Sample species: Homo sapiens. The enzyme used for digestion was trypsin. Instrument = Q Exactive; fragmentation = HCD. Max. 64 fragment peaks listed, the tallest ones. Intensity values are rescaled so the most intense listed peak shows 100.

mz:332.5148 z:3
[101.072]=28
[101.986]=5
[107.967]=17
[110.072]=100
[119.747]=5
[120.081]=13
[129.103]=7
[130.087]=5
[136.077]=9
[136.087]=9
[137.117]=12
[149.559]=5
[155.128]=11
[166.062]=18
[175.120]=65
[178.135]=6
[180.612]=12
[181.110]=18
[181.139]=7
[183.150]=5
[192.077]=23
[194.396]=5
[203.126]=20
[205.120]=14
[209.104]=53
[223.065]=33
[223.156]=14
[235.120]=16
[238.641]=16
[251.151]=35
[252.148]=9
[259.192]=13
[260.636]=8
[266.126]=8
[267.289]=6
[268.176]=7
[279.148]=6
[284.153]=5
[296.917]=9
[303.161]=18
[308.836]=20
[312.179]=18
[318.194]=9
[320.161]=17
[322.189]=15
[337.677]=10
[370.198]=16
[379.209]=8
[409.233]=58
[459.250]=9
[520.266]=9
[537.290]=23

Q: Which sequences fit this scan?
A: AHLHQPHR, firm, 99%

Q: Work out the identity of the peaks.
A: 175.120 y1+, 312.179 y2+, 409.233 y3+, 205.120 y3++, 537.290 y4+, 337.677 y5++, 308.836 y7+++, 209.104 b2+, 322.189 b3+, 459.250 b4+, 520.266 y4-NH3+, 260.636 y4-NH3++, 181.110 a2+, 223.156 internal HL-CO, 235.120 internal PH, 251.151 internal HL, 266.126 internal HQ, 379.209 internal LHQ, 101.072 imm(Q), 110.072 imm(H)